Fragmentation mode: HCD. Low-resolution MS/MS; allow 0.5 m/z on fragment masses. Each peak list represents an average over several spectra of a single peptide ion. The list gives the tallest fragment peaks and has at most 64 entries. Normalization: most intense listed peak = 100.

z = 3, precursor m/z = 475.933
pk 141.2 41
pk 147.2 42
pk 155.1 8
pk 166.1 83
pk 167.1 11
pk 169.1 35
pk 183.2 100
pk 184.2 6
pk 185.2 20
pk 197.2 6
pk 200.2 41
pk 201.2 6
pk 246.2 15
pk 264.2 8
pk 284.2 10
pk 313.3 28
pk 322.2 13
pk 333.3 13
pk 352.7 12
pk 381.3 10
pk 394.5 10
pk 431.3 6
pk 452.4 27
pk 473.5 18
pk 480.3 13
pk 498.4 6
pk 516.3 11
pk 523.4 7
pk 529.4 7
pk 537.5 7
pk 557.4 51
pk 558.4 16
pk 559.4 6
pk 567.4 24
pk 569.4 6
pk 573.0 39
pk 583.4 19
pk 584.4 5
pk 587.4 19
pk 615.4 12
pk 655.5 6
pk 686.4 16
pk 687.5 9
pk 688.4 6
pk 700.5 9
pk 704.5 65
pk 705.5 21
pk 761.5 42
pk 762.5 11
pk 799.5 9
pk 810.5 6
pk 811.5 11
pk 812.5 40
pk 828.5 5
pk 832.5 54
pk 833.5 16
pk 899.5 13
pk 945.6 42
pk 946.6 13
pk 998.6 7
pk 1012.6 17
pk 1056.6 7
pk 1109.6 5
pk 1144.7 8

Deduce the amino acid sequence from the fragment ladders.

A neutral mass of 1424.777 Da follows from the precursor at m/z 475.933 with charge 3+.

y ladder, starting at 19.018 for water plus a proton, read from the C-terminus:
y1 147.2: +128.2 = K/Q
y2 246.2: +99.0 = V
y ion 480.3: +234.1 = a gap, not read here
y ion 567.4: +87.1 = S
y ion 704.5: +137.1 = H
y ion 761.5: +57.0 = G
y ion 832.5: +71.0 = A
y ion 945.6: +113.1 = L/I
y ion 1144.7: +199.1 = tentatively A + K/Q, order unknown
From the end of the y ladder to the whole peptide (MH+): 281.1 = a gap, not read here

b ladder as read from the N-terminus, with a proton (1.007) as the base:
b2 169.1: +168.1 = tentatively A + P, order unknown
b ion 1109.6: +940.5 = a gap, not read here
The whole peptide (MH+ - H2O) lies 298.2 above the last b ion, matching a gap, not read here

Joining the ladders at b 169.1 and y 1144.7: 113.0 = L/I
Joining the ladders at b 1109.6 and y 480.3: 163.1 = Y
Joining the ladders at b 1109.6 and y 246.2: 71.0 = A

Result: <168.1>L<199.1>LAGHSYAV(K/Q), incomplete where a mass is shown. Any L could be I.

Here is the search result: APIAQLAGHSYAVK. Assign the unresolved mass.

AP accounts for the 168.1 gap (calc. 168.090).
AQ accounts for the 199.1 gap (calc. 199.096).
The peptide's calculated mass is 1424.778 Da.

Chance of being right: 99%
Fragment ions:
147.2  y1
246.2  y2
480.3  y4
567.4  y5
284.2  y5^2
704.5  y6
761.5  y7
381.3  y7^2
832.5  y8
945.6  y9
473.5  y9^2
537.5  y10^2
1144.7  y11
573.0  y11^2
452.4  y13^3
169.1  b2
333.3  b7^2
1109.6  b11
686.4  y6-H2O
1056.6  y10-NH3
264.2  b3-H2O
141.2  a2
705.5  y6 M+1
762.5  y7 M+1
833.5  y8 M+1